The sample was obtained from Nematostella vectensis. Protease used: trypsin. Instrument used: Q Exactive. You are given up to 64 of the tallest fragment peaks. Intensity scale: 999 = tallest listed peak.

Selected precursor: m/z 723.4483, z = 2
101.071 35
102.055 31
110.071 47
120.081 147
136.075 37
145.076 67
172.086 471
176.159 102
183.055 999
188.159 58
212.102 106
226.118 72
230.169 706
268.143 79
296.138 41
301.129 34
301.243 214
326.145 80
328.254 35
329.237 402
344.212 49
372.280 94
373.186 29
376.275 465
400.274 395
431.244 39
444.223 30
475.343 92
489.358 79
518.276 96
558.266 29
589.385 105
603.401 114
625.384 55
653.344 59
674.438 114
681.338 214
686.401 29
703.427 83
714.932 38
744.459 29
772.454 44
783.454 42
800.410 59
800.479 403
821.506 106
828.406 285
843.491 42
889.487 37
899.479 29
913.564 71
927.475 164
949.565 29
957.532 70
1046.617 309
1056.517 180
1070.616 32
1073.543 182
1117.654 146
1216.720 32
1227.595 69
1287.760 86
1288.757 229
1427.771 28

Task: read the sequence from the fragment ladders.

A precursor at m/z 723.4483 with charge 2+ means a neutral mass of 1444.882 Da.

y ions in order from the C-terminus, measured from water plus a proton (19.018):
y1 376.275: +357.257 = K(+229.16)
y2 489.358: +113.083 = L/I
y3 603.401: +114.043 = N
y4 674.438: +71.037 = A
y5 821.506: +147.068 = F
y6 949.565: +128.059 = Q
y7 1046.617: +97.052 = P
y8 1117.654: +71.037 = A
The whole peptide (MH+) lies 328.24 above the last y ion, matching V with the terminal +229.16

In the b series, reading runs from the N-terminus and begins at a proton (1.007):
b1 329.237: +328.230 = V with the terminal +229.16
b2 400.274: +71.037 = A
b4 625.384: +225.110 = a mass that would fit P + Q
b5 772.454: +147.070 = F
b6 843.491: +71.037 = A
b7 957.532: +114.041 = N
b8 1070.616: +113.084 = L/I
From the last b ion to the whole peptide (MH+, less water): 357.26 = K(+229.16)

Match = [+229.1629]-VAPQFANIK[+229.1629], mass (calc.) = 1444.881 Da. The mass differences alone cannot distinguish L from I.

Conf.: very strong, 99%
Peaks accounted for: 230.169 intact tag | 376.275 y1 | 329.237 b1 | 400.274 b2 | 1046.617 y7 | 301.243 a1 | 120.081 immonium F | 1117.654 y8 | 674.438 y4 | 603.401 y3 | 821.506 y5 | 372.280 a2 | 489.358 y2 | 957.532 b7 | 625.384 b4 | 772.454 b5 | 843.491 b6 | 714.932 prec-17^2 | 101.071 immonium Q | 1070.616 b8 | 444.223 internal-APQF | 558.266 internal-PQFAN | 949.565 y6 | 373.186 internal-PQF | 744.459 a5